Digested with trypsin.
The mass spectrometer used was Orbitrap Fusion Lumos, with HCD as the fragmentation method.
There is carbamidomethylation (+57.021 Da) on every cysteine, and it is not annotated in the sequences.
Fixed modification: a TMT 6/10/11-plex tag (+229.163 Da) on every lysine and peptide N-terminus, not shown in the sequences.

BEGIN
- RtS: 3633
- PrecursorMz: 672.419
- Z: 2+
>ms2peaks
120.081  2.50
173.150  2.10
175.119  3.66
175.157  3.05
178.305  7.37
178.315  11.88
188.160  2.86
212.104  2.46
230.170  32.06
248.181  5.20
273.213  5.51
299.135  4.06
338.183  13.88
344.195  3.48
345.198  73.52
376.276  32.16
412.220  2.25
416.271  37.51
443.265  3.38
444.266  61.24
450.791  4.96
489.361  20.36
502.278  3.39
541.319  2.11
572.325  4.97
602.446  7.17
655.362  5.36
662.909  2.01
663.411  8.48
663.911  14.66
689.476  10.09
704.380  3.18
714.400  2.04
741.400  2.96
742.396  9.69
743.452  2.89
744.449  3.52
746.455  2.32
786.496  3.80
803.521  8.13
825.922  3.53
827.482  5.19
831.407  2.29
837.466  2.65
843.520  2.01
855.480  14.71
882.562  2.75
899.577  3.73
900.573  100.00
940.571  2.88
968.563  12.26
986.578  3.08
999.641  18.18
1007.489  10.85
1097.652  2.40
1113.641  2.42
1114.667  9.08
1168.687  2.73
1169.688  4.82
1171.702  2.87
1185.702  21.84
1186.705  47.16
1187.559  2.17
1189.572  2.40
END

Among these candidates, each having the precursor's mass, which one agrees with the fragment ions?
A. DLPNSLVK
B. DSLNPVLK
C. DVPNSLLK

DVPNSLLK, option C.

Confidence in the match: 99%
Peaks accounted for: 212.10 (internal PN) | 230.17 (whole tag) | 299.14 (internal PNS) | 345.20 (b1) | 376.28 (y1) | 412.22 (internal PNSL) | 416.27 (a2) | 444.27 (b2) | 450.79 (y6^2) | 489.36 (y2) | 541.32 (b3) | 602.45 (y3) | 655.36 (b4) | 663.41 (parent-H2O^2) | 663.91 (parent-NH3^2) | 689.48 (y4) | 714.40 (a5) | 742.40 (b5) | 786.50 (y5-NH3) | 803.52 (y5) | 827.48 (a6) | 837.47 (b6-H2O) | 855.48 (b6) | 882.56 (y6-H2O) | 900.57 (y6) | 940.57 (a7) | 968.56 (b7) | 999.64 (y7)